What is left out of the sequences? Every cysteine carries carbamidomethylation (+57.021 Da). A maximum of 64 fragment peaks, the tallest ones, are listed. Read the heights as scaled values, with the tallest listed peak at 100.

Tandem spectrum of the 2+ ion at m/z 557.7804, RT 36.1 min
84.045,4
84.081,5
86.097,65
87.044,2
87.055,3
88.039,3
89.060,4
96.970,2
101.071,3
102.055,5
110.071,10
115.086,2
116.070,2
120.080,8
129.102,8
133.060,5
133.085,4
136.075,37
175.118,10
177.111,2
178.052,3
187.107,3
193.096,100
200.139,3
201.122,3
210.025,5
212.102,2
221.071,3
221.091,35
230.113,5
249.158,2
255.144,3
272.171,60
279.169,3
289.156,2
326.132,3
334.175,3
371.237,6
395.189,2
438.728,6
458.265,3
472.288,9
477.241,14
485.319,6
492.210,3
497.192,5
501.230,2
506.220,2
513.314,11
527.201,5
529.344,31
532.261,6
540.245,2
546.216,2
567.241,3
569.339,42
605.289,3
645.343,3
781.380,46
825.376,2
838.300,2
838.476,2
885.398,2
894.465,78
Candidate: GYLD[Dehydrated]DPTVPR
How sure: 45%
Next best: GYLDD[Dehydrated]PTVPR (confidence 45%)
Localization is not certain.
Species: Homo sapiens
Marked peaks, assuming the first: 193.096 is a2, 894.465 is y8, 86.097 is immonium L/I, 272.171 is y2, 781.380 is y7, 569.339 is y5, 136.075 is immonium Y, 221.091 is b2, 175.118 is y1, 472.288 is y4, 371.237 is y3, 438.728 is y8-H2O^2, 326.132 is int. LD[Dehydrated]D, 334.175 is b3, 88.039 is immonium D, 255.144 is y2-NH3, 201.122 is int. TV, 825.376 is b8-H2O, 546.216 is b5

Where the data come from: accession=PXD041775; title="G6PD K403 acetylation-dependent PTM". Material from Homo sapiens was analysed. The study asks which posttranslational modifications of G6PD depend on acetylation of lysine 403. Site-specifically acetylated, Flag-tagged G6PD (acetyl-K403, or a control variant) was expressed in HEK293T cells by genetic code expansion, co-expressed with active Fyn kinase or catalytically inactive Fyn. It was then immunoprecipitated and analysed by LC-MS/MS for modification sites. Experimental condition: strain: HEK293T; material: immunoprecipitated Flag-tagged G6PD (gel band); extract: anti-Flag immunoprecipitation, in-gel tryptic digest. For digestion, trypsin was used. Spectra were recorded on Q Exactive using HCD fragmentation.